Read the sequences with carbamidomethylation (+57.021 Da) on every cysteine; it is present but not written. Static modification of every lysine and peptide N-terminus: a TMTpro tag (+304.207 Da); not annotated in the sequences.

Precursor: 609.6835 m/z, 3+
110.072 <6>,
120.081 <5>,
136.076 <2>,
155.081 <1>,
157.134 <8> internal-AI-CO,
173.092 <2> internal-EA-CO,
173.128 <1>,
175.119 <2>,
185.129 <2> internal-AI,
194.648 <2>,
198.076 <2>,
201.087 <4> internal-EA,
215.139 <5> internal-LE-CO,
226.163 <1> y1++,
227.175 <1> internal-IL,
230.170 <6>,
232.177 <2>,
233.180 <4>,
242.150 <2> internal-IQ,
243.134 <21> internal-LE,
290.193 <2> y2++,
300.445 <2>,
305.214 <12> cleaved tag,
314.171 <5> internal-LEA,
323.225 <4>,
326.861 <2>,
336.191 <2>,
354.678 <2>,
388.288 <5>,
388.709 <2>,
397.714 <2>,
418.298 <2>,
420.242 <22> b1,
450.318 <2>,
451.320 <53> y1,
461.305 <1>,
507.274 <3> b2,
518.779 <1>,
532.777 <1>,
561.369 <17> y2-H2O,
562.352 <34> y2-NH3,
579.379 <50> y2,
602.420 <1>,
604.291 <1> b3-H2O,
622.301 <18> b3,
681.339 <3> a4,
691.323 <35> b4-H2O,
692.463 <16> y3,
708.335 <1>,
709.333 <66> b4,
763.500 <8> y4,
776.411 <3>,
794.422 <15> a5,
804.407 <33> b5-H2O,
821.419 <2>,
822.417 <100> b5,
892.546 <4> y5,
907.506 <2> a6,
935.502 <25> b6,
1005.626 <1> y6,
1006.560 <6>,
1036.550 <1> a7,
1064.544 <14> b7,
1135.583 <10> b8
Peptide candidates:
1. N[Deamidated]SDSILEAIQK [99%]
Molecular formula: C67[13C]14H137N15[15N]4O27; Theoretical neutral mass: 1826.0282 Da; Explained intensity: 89%; Cleavages seen: 10 of 10; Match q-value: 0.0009

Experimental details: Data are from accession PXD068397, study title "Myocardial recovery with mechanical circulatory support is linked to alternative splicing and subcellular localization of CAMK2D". The sample material stems from Homo sapiens. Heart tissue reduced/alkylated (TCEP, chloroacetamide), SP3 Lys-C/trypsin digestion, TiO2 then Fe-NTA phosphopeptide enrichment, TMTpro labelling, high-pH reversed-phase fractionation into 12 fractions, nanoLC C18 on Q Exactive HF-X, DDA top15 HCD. Digested with trypsin. The instrument used was Q Exactive HF-X. Charge deconvolution was applied to those fragments whose charge was readable.